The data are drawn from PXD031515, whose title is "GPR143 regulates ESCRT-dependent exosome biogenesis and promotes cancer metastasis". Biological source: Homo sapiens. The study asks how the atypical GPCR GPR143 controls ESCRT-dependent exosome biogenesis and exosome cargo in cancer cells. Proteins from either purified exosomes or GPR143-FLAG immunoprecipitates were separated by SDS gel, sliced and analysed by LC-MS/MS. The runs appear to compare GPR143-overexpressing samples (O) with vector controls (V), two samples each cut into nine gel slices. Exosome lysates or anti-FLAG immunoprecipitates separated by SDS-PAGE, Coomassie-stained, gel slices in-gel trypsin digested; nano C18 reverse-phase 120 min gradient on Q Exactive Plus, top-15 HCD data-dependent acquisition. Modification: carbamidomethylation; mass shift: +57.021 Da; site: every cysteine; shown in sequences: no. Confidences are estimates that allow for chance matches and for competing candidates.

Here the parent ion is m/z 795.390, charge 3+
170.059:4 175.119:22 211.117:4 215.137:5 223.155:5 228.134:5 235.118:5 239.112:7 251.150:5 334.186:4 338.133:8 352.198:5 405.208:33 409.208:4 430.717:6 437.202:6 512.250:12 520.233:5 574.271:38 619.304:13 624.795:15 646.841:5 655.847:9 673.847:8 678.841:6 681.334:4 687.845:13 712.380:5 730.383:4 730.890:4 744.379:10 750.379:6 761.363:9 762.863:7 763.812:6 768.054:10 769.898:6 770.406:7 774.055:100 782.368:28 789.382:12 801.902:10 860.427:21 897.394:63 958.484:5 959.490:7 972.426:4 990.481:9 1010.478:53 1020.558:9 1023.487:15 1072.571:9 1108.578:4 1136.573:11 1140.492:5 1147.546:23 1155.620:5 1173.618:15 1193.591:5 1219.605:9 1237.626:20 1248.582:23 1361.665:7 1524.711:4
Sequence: NM(+15.99)RETLVYLTHLDYVDTER
Confidence in the match: 0.99
Mods: oxidation on M2; Chemical formula: C103H162N28O35S; Theoretical neutral mass: 2383.1478 Da; Bond coverage: 12 of 18; Protein: Exportin-1 (XPO1, O14980); Organism: Homo sapiens
Identified fragments: {"y1": 175.12, "internal TH-CO": 211.12, "internal TL": 215.14, "internal HL-CO": 223.16, "internal TH": 239.11, "internal HL": 251.15, "internal LTH-H2O": 334.19, "internal LTH": 352.20, "y3": 405.21, "b7(2+)": 430.72, "b8(2+)": 512.25, "y4": 520.23, "y9(2+)": 574.27, "y5": 619.30, "y10(2+)": 624.80, "b11-H2O(2+)": 678.84, "y11(2+)": 681.33, "b11(2+)": 687.85, "b12(2+)": 744.38, "b6": 761.36, "y12(2+)": 762.86, "p-CH4SO(3+)": 774.06, "y6": 782.37, "p-H2O(3+)": 789.38, "b13(2+)": 801.90, "b7": 860.43, "y7": 897.39, "b8-CH4SO": 959.49, "b16(2+)": 990.48, "y8": 1010.48, "b8": 1023.49, "b9-CH4SO": 1072.57, "a9": 1108.58, "b9": 1136.57, "y9": 1147.55, "b10-CH4SO": 1173.62, "b10-H2O": 1219.61, "b10": 1237.63, "y10": 1248.58, "y11": 1361.67, "y12": 1524.71}